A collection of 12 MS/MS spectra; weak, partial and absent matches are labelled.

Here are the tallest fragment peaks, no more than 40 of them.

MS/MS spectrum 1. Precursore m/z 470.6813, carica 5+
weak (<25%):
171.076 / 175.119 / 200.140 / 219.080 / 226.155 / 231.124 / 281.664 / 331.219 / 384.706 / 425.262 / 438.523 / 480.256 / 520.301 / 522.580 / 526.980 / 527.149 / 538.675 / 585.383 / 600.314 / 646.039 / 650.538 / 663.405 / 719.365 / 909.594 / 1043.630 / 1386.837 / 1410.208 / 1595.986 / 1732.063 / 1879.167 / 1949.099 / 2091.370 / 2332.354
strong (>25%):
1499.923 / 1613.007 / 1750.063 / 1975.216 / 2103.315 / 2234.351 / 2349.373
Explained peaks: none
Matches: unassigned

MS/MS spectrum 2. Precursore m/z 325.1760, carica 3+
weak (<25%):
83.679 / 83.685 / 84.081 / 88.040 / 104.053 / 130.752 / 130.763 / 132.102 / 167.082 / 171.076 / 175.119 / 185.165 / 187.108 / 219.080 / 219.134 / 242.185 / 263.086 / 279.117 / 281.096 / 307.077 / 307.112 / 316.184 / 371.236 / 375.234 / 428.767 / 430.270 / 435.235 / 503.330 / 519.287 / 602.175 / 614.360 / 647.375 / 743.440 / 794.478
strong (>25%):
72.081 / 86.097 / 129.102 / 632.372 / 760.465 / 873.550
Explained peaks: none
Matches: unidentified

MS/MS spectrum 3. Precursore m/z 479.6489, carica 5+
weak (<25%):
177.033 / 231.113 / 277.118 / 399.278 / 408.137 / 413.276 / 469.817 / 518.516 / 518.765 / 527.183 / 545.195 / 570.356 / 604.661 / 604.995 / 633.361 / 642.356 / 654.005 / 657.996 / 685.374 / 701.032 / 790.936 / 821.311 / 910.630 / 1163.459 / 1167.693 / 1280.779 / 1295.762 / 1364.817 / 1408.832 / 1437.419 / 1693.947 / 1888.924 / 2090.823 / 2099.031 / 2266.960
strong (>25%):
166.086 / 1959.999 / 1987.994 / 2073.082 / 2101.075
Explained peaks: none
Matches: unassigned

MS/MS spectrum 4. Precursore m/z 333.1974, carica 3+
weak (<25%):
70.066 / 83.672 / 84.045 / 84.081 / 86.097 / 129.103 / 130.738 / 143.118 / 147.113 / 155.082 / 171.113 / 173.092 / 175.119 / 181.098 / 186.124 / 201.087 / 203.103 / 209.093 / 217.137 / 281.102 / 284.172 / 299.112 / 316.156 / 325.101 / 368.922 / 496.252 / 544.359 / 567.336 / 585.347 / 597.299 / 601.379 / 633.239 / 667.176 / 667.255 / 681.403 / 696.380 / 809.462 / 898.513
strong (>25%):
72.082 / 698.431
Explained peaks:
544.359 y4
601.379 y5 +G
698.431 y6 +P
898.513 y8 +AE
171.113 b2 +VA
681.403 y6-NH3
809.462 y7-H2O
143.118 a2
155.082 internal-PG
173.092 internal-AE-CO
201.087 internal-AE
567.336 internal-PGQRK
70.066 Imm-P
72.082 Imm-V
84.045 Imm-E-H2O
84.081 Imm-K-NH3
86.097 Imm-L/I
Matches:
1. VAEPGQRKI	0.95
Explained intensity: 75%

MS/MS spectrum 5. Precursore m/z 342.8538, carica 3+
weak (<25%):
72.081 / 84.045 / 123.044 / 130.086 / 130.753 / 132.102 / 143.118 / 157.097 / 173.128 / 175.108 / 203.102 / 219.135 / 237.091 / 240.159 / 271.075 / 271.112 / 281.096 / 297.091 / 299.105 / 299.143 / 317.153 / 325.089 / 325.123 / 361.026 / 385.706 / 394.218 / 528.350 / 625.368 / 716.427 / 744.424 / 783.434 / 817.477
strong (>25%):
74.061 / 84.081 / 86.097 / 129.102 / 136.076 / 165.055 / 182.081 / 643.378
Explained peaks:
182.081 y1 +Y
783.434 y7
643.378 b6
744.424 b7 +T
716.427 a7
74.061 Imm-T
84.081 Imm-K-NH3
86.097 Imm-L/I
136.076 Imm-Y
Matches:
1. KDASKITTY	0.95
Explained intensity: 51%

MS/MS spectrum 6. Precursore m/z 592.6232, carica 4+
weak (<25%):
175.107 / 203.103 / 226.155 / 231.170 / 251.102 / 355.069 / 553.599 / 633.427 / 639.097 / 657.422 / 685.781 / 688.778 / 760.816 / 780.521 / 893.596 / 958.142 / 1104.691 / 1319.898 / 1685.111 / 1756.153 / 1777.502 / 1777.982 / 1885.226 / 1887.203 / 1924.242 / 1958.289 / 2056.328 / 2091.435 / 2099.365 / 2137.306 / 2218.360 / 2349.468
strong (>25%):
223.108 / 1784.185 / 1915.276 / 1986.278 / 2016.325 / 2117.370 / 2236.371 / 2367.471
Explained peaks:
231.170 y2 +VL
1319.898 y11
1915.276 y16
958.142 y16++
639.097 y16+++
2016.325 y17 +T
2117.370 y18 +T
760.816 y19+++ +Y
251.102 b2 +SY
2137.306 b18
2236.371 b19 +V
2099.365 y18-H2O
2218.360 b19-H2O
223.108 a2
2367.471 precursor
175.107 internal-TT-CO
203.103 internal-TT
226.155 internal-PK
Matches:
1. SYTTPKKNKHKRKKVKLAVL	0.90
Explained intensity: 63%

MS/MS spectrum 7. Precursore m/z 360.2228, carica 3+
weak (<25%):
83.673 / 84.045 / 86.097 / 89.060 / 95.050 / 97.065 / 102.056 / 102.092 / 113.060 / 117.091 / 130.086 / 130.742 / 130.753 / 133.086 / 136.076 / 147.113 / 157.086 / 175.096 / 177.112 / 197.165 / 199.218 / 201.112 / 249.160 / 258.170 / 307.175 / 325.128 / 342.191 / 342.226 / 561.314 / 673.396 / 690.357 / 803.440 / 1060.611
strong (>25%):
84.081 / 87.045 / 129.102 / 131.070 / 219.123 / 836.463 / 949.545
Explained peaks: none
Matches: no peptide assigned

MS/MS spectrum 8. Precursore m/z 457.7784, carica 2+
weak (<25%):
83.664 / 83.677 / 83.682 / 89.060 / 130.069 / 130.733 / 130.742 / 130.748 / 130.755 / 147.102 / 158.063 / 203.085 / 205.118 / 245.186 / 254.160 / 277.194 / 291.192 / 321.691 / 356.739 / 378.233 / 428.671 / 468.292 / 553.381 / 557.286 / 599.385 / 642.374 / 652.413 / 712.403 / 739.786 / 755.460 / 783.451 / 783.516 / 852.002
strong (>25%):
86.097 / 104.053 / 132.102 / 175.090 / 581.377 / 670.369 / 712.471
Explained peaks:
132.102 y1 +L
245.186 y2 +L
712.471 y6
356.739 y6++
783.516 y7 +A
203.085 b2 +MA
557.286 b5 +PRT
670.369 b6 +L
783.451 b7 +L
175.090 a2
642.374 a6
755.460 a7
254.160 internal-PR
468.292 internal-PRTL
581.377 internal-PRTLL
86.097 Imm-L/I
104.053 Imm-M
Matches:
1. MAPRTLLL	0.80
2. another sequence or form	0.20

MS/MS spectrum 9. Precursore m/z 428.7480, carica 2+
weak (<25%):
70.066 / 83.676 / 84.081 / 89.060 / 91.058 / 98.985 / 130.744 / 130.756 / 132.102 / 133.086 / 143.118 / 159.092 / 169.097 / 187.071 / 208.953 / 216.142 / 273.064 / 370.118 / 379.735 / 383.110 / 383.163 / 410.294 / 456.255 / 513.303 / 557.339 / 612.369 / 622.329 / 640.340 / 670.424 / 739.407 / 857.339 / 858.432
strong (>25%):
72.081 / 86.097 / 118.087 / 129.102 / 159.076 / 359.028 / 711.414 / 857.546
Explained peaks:
118.087 y1 +V
557.339 y5
670.424 y6 +L
187.071 b2 +DA
456.255 b4 +LR
640.340 b6 +PS
739.407 b7 +V
622.329 b6-H2O
159.076 a2
711.414 a7
70.066 Imm-P
72.081 Imm-V
86.097 Imm-L/I
Matches:
1. DALRPSVV	0.85
2. another sequence or form	0.15
Explained intensity: 54%

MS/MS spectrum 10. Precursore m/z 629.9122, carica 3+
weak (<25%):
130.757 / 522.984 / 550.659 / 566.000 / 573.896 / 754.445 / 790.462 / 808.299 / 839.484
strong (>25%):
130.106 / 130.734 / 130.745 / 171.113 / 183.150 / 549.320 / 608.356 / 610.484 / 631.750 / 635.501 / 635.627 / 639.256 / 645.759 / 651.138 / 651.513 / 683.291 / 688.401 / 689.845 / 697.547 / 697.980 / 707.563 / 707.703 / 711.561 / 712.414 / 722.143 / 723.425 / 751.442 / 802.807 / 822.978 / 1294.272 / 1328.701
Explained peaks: none
Matches: unknown

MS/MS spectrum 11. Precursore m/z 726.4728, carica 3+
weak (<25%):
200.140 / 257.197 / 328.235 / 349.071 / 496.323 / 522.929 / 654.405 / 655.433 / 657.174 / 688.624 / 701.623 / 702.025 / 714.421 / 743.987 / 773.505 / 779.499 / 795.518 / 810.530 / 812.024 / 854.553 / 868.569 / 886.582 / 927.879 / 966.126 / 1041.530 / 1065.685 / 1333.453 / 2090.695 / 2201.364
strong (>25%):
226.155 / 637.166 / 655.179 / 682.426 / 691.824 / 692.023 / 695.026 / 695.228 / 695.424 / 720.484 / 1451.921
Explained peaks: none
Matches: not identified

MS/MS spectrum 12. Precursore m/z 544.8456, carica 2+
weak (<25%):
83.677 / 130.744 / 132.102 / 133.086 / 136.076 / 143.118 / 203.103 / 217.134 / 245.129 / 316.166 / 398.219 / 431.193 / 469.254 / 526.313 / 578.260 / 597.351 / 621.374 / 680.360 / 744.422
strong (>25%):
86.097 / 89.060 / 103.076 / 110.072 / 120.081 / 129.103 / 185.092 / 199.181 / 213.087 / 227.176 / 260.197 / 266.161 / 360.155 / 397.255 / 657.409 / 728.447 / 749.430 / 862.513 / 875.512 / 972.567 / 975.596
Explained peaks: none
Matches: none found

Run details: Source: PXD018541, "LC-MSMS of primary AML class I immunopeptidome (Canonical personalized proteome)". The sample was taken from Homo sapiens. Digestion enzyme: none used. The spectra were recorded on Q Exactive HF.